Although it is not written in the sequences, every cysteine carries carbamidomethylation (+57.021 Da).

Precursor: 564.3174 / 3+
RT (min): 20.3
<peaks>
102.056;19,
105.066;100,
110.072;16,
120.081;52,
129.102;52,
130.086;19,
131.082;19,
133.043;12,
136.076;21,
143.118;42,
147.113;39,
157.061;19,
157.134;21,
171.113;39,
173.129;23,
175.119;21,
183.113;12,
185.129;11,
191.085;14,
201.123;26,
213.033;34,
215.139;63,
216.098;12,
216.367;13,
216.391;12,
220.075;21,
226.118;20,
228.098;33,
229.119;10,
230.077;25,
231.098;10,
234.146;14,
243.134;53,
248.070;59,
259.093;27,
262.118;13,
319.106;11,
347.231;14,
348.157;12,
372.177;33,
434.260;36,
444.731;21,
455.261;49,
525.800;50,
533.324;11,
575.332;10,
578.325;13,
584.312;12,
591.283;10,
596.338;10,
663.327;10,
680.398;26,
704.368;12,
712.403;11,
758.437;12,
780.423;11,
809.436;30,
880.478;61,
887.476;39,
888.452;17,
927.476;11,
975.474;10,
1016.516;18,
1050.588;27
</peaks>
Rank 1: VAIEEVPQIKEPPNK
Conf.: confident, 99%
Modifications: none; Molecular formula: C76H127N19O24; Precursor error: +0.1 ppm; Bonds covered: 9 of 14; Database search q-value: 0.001; Protein match: Ricin B lectin domain-containing protein (H312_02904, A0A059EYA7); Residues: 285-299; Organism: Anncaliia algerae; Measured neutral mass: 1689.930 Da
What each peak is:
<peaks>
102.056;19 "immonium E",
105.066;100 "unassigned",
110.072;16 "unassigned",
120.081;52 "unassigned",
129.102;52 "y1-H2O",
130.086;19 "y1-NH3",
131.082;19 "y2^2+",
133.043;12 "unassigned",
136.076;21 "unassigned",
143.118;42 "a2",
147.113;39 "y1",
157.061;19 "unassigned",
157.134;21 "unassigned",
171.113;39 "b2",
173.129;23 "unassigned",
175.119;21 "unassigned",
183.113;12 "unassigned",
185.129;11 "unassigned",
191.085;14 "unassigned",
201.123;26 "unassigned",
213.033;34 "unassigned",
215.139;63 "unassigned",
216.098;12 "unassigned",
216.367;13 "unassigned",
216.391;12 "unassigned",
220.075;21 "unassigned",
226.118;20 "unassigned",
228.098;33 "unassigned",
229.119;10 "unassigned",
230.077;25 "unassigned",
231.098;10 "unassigned",
234.146;14 "unassigned",
243.134;53 "unassigned",
248.070;59 "unassigned",
259.093;27 "unassigned",
262.118;13 "unassigned",
319.106;11 "unassigned",
347.231;14 "unassigned",
348.157;12 "unassigned",
372.177;33 "int(IEE)",
434.260;36 "unassigned",
444.731;21 "unassigned",
455.261;49 "y4",
525.800;50 "y9^2+",
533.324;11 "unassigned",
575.332;10 "y10^2+",
578.325;13 "unassigned",
584.312;12 "y5",
591.283;10 "unassigned",
596.338;10 "int(PQIKE)",
663.327;10 "unassigned",
680.398;26 "unassigned",
704.368;12 "y12^2+",
712.403;11 "y6",
758.437;12 "unassigned",
780.423;11 "unassigned",
809.436;30 "unassigned",
880.478;61 "unassigned",
887.476;39 "unassigned",
888.452;17 "unassigned",
927.476;11 "unassigned",
975.474;10 "unassigned",
1016.516;18 "unassigned",
1050.588;27 "y9"
</peaks>

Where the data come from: The sample comes from Anncaliia algerae. The study sought new polar tube proteins of the microsporidian Anncaliia algerae. Polar tubes were purified from germinated spores, and their proteins were extracted in three ways (total extract, SDS extract, and sequential SDS then DTT extract) and identified by LC-MS/MS. Recorded for this sample: material: purified polar tubes from germinated spores; extract: 2.5% SDS extract. Peptides were generated by digestion with trypsin. Acquired on Q Exactive HF with HCD.